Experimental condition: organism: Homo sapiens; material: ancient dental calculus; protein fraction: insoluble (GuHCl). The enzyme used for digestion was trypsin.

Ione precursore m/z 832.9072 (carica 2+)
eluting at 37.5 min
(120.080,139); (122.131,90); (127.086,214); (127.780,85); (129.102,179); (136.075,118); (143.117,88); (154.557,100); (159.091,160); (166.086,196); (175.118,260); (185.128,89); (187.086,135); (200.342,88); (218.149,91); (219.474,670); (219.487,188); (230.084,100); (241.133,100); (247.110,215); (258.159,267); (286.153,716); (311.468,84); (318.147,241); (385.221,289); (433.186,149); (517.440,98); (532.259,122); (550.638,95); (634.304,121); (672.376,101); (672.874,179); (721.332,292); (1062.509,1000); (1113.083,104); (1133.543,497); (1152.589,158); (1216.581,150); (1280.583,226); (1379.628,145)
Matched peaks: 129.102 (y1-H2O) | 159.091 (Imm-W) | 218.149 (y2) | 247.110 (internal-VM[Oxidation]) | 258.159 (a2) | 286.153 (b2) | 318.147 (internal-VM[Oxidation]A) | 385.221 (b3) | 433.186 (internal-WVM[Oxidation]) | 532.259 (b4) | 634.304 (y6) | 721.332 (y7) | 1062.509 (y10) | 1133.543 (y11) | 1216.581 (y12-CH4SO) | 1280.583 (y12)
Sequence: VWVM[Oxidation]APMISTADEAK
Estimated confidence: confident, 99%
PTMs: oxidation on M4
Molecular formula: C73H117N17O23S2
Theoretical neutral mass: 1663.7950 Da
Mass error: +2.9 ppm
Bonds covered: 7 of 14
Precursor neutral mass: 1663.800 Da